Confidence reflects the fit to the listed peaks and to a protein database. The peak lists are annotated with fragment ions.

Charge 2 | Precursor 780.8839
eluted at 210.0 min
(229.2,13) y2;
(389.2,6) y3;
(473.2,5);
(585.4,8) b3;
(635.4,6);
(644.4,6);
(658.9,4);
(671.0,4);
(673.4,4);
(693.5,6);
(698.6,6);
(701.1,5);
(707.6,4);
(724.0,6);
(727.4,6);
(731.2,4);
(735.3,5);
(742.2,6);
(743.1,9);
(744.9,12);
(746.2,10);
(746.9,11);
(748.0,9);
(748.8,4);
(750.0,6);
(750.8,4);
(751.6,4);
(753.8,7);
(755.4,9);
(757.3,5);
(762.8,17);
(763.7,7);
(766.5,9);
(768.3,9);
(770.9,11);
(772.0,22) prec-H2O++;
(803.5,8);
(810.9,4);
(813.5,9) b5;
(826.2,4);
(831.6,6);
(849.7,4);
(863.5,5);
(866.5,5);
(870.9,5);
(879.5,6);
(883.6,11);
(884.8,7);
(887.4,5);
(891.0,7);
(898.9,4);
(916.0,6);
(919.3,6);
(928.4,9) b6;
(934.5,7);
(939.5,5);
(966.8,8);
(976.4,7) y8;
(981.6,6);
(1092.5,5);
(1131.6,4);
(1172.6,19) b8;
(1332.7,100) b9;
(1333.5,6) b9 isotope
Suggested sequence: [TMT6plex]-EIILDDDEC[Carbamidomethyl]PL (0.98)
Calculated mass: 1559.7592 Da; Error: -3.8 ppm; Cleavages seen: 5 of 10; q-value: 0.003; Precursor neutral mass: 1559.753 Da; Peptide ends: one end was not made by the enzyme; Residues the ladder does not order: E1-I3, L4-D5, D7-E8, P10-L11

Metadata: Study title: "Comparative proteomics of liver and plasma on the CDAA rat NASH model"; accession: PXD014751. The sample analysed here came from Rattus norvegicus. Sample details: strain: Han Wistar (RjHan:WI); time: 12 weeks on diet; diet: CDAA and CSAA animals mixed in one TMT plex. Digest: trypsin. MS instrument: Orbitrap Fusion Lumos | fragmentation: CID. MS2 resolution: low (0.5 m/z tolerance).